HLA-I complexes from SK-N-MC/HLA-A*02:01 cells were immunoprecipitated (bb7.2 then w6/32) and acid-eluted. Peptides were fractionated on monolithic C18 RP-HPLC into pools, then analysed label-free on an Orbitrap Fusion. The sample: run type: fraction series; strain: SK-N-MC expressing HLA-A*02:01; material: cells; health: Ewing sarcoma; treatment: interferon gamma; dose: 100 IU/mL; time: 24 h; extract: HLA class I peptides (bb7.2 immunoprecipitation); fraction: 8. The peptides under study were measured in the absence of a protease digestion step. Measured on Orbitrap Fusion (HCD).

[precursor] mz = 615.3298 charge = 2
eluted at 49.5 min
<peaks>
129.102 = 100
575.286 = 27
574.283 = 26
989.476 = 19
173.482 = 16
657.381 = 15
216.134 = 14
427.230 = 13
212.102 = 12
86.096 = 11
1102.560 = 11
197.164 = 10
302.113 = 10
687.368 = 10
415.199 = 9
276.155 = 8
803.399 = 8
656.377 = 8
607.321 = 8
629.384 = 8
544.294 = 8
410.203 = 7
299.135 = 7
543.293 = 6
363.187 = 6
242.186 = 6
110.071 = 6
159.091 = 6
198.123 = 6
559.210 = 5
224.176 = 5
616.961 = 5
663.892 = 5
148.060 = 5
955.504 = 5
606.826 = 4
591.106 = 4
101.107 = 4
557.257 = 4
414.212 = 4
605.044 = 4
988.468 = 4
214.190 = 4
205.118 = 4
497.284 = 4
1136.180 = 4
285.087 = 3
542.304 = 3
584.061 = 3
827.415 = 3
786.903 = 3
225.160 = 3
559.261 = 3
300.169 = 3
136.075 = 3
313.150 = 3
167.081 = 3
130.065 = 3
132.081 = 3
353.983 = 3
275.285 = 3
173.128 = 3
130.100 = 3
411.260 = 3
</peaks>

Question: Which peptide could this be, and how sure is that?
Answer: KLWDIPNSKE
Estimated confidence: confident, 99%
Close rivals: none found

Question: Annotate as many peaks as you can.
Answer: 148.06: y1+, 276.16: y2+, 363.19: y3+, 574.28: y5+, 687.37: y6+, 988.47: y8+, 242.19: b2+, 543.29: b4+, 656.38: b5+, 557.26: y5-NH3+, 224.18: b2-H2O+, 225.16: b2-NH3+, 101.11: a1+, 214.19: a2+, 299.14: int(PNS), 415.20: int(LWD), 427.23: int(PNSK), 86.10: Imm-L/I, 159.09: Imm-W

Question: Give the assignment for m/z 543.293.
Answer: You are looking at b4+ at m/z 543.293, which corresponds to the first 4 residues (KLWD), charge 1+.

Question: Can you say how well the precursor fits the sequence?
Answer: Referenced to the computed m/z of 615.3299, the error is -0.1 ppm.